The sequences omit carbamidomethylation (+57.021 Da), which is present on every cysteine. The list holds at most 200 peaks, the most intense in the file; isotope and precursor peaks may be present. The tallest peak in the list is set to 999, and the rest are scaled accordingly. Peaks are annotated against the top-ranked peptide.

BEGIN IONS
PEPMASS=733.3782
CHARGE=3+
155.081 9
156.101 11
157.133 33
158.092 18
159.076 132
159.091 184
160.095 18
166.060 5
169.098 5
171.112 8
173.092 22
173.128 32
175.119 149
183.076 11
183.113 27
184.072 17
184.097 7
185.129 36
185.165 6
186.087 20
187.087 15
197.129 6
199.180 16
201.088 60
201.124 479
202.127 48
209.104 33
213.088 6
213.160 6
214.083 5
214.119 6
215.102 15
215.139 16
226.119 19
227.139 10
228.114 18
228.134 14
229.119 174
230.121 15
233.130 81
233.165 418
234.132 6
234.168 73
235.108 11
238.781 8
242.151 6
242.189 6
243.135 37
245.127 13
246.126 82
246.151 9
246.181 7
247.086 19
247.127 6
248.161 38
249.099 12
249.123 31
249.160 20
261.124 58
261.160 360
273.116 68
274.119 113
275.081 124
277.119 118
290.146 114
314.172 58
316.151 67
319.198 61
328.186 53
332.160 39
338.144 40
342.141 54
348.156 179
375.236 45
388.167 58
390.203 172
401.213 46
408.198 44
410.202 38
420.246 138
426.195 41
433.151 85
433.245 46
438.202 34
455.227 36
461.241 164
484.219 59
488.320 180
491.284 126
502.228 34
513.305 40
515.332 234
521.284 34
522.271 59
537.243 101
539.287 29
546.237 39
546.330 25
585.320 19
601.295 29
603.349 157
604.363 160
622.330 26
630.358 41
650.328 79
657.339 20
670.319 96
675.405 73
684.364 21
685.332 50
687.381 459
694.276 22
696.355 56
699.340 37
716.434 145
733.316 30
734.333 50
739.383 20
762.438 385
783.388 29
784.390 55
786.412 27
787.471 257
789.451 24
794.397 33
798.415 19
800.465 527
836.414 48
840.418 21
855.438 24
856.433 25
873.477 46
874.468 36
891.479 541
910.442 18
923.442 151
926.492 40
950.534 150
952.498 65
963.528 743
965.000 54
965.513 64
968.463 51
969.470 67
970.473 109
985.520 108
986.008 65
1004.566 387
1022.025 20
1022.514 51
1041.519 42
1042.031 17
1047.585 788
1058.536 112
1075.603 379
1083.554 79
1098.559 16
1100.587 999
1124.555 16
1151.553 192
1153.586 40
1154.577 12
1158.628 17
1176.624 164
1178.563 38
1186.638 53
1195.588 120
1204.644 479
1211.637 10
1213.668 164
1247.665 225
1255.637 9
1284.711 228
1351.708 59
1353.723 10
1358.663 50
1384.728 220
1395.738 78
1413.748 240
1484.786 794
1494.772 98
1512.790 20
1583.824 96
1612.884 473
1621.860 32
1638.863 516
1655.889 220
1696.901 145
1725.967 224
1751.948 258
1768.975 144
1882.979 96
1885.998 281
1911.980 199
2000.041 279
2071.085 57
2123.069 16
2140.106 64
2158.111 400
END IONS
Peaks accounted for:
- y1 +R, 175.119
- y3 +TV, 375.236
- y4 +I, 488.320
- y5 +D, 603.349
- y6 +I, 716.434
- y7 +A, 787.471
- y8 +Y, 950.534
- y9 +P, 1047.585
- y10 +E, 1176.624
- y11 +A, 1247.665
- y12 +H, 1384.728
- y13 +Q, 1512.790
- y14 +A, 1583.824
- y15 +I, 1696.901
- y16 +W, 1882.979
- y17^2+ +S, 985.520
- b2 +DL, 229.119
- b3 +S, 316.151
- b4 +W, 502.228
- b9, 1022.514
- b10 +E, 1151.553
- y1-NH3, 158.092
- y10-H2O, 1158.628
- y13-H2O, 1494.772
- b4-H2O, 484.219
- a2, 201.124
- internal PYA, 332.160
- internal HAE, 338.144
- internal AQHA, 408.198
- W immonium, 159.091
- W immonium 13C, 160.095
- a2 13C, 202.127
- b2 13C, 230.121
Call: DLSWIAQHAEPYAIDITVR
Probability: 99%
Close rivals: none
Molecular formula: C100H152N26O30
Calculated monoisotopic mass: 2197.1168 Da
Precursor error: -1.8 ppm
Backbone bonds with an ion: 16 of 18
Protein match: Aminomethyltransferase (gcvT, A0A7H8UD91)
Protein positions: 121-139
Organism: Enterobacter cloacae
Neutral mass: 2197.113 Da

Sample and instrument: Taxonomy: Enterobacter cloacae. Sample details: strain: ATCC 23355; material: cell lysate; extract: streptavidin enrichment of click-labelled proteins. Protein digestion was performed with trypsin. Source instrument: Q Exactive Plus. The software merged each recognised isotope cluster into one peak at charge 1.